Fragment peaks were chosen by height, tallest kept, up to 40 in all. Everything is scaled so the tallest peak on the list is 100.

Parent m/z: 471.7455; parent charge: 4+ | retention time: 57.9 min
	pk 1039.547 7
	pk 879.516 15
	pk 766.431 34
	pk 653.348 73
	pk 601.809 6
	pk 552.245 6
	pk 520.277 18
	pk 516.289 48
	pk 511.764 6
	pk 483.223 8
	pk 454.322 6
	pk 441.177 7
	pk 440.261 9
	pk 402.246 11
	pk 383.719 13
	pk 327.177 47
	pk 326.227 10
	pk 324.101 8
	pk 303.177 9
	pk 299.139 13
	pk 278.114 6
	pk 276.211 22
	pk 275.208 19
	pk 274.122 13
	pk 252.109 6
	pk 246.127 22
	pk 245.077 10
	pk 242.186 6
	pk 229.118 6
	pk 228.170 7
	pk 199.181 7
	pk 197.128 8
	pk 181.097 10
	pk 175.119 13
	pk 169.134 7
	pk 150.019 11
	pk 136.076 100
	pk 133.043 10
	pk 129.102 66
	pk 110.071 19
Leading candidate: IKYYNYC(cam)LIHNVQR
Chance of being right: 0.99
Lower-ranked matches: -
Modifications: carbamidomethylation on C7
Chemical formula: C86H130N24O22S
Explained intensity: 70%
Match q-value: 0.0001
Protein: Peptidyl-prolyl cis-trans isomerase-like 4 (Ppil4, Q9CXG3)
Residues: 34-47
Measured neutral mass: 1882.953 Da
Peaks accounted for: y1 175.12, y2 303.18, y3 402.25, y4 516.29, y5 653.35, y5^2 327.18, y6 766.43, y6^2 383.72, y7 879.52, y7^2 440.26, y8 1039.55, y8^2 520.28, y9^2 601.81, b2 242.19, y8-NH3^2 511.76, int(C(cam)L-CO) 246.13, int(HN) 252.11, int(C(cam)L) 274.12, int(YN) 278.11, int(YC(cam)) 324.10, int(YYN) 441.18, imm(H) 110.07, imm(C(cam)) 133.04, imm(Y) 136.08

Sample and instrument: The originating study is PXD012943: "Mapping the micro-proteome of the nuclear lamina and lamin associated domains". In terms of species, the sample is from Mus musculus. Nuclei isolated, lysed in urea, trypsin digested, biotinylated peptides enriched with anti-biotin antibody (BioSITe), C18 desalted; nanoLC-MS/MS on Orbitrap Fusion Lumos, 95 min gradient, HCD. Protein digestion was performed with trypsin. The fragmentation method was HCD.